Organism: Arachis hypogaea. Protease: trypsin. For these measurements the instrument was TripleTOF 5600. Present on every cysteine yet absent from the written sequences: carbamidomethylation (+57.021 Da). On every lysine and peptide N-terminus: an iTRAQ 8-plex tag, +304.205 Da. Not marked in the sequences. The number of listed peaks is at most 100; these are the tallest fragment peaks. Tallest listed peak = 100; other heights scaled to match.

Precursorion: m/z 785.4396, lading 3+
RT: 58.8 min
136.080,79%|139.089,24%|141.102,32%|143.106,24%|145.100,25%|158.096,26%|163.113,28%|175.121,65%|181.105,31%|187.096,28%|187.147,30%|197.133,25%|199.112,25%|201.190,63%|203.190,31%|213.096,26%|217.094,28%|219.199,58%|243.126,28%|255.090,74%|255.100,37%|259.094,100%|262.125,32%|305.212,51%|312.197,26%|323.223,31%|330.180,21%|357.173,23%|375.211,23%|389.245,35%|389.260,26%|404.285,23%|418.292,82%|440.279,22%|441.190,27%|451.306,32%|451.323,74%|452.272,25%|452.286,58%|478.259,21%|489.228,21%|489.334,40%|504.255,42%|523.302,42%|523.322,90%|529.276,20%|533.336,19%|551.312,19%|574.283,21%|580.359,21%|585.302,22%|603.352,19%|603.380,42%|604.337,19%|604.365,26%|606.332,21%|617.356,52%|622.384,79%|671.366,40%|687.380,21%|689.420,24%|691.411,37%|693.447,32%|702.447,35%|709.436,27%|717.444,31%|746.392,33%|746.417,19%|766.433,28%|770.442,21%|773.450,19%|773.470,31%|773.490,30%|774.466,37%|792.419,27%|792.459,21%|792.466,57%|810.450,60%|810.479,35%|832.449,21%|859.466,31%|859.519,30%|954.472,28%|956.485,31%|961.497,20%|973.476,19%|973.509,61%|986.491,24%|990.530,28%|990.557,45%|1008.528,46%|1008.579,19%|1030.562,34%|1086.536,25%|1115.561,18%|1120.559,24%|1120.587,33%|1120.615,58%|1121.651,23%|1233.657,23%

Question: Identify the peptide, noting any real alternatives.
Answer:
1. FAVSTPTLLFNLELDTLR, probability 99%

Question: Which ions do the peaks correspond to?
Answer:
175.12	y1
389.25	y3
617.36	y5
746.42	y6
1120.59	y9
452.29	b1
523.32	b2
622.38	b3
709.44	b4
810.48	b5
1008.58	b7
1121.65	b8
158.10	y1-NH3
478.26	y8-H2O++
604.37	b3-H2O
691.41	b4-H2O
792.46	b5-H2O
990.56	b7-H2O

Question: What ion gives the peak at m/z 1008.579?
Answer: m/z 1008.579: b7, the first 7 residues (FAVSTPT), charge 1+.

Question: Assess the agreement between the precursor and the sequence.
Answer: That is an error of -9.8 ppm, since the calculated m/z is 785.4473.